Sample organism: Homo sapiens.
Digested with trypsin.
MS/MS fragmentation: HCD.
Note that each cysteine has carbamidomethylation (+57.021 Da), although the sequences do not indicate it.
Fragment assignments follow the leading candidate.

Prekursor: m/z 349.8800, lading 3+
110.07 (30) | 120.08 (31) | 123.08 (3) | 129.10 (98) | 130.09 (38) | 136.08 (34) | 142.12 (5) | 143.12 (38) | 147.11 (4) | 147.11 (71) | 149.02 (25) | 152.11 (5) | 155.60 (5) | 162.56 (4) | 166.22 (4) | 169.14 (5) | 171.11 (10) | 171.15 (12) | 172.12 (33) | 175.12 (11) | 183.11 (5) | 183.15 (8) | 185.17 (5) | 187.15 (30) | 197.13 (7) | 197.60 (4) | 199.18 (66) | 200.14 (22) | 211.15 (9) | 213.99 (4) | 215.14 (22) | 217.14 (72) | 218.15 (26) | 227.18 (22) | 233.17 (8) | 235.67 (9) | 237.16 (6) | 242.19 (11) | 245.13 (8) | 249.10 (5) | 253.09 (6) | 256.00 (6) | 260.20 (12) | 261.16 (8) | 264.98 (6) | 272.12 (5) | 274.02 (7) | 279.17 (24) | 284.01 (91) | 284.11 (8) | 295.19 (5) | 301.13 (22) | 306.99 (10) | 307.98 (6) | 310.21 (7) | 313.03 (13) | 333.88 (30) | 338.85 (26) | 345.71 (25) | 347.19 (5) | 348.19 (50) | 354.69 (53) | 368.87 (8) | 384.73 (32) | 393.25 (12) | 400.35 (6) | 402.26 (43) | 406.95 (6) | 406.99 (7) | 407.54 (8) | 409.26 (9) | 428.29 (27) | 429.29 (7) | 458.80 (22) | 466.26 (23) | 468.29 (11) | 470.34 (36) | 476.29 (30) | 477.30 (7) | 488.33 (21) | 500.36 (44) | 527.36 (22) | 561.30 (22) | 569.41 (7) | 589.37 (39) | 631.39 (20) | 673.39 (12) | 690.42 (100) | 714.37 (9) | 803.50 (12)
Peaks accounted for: 147.11: y1, 261.16: y2, 348.19: y3, 476.29: y4, 589.37: y5, 295.19: y5 2+, 690.42: y6, 345.71: y6 2+, 803.50: y7, 402.26: y7 2+, 458.80: y8 2+, 245.13: b2, 129.10: y1-H2O, 130.09: y1-NH3, 673.39: y6-NH3, 393.25: y7-H2O 2+, 217.14: a2
Best match: MLLTLKSNK - 0.90
Modified residues: none
Chemical formula: C46H86N12O13S
Monoisotopic mass: 1046.6158 Da
Precursor mass error: +2.3 ppm
Backbone bonds with an ion: 8 of 8
Observed mass: 1046.618 Da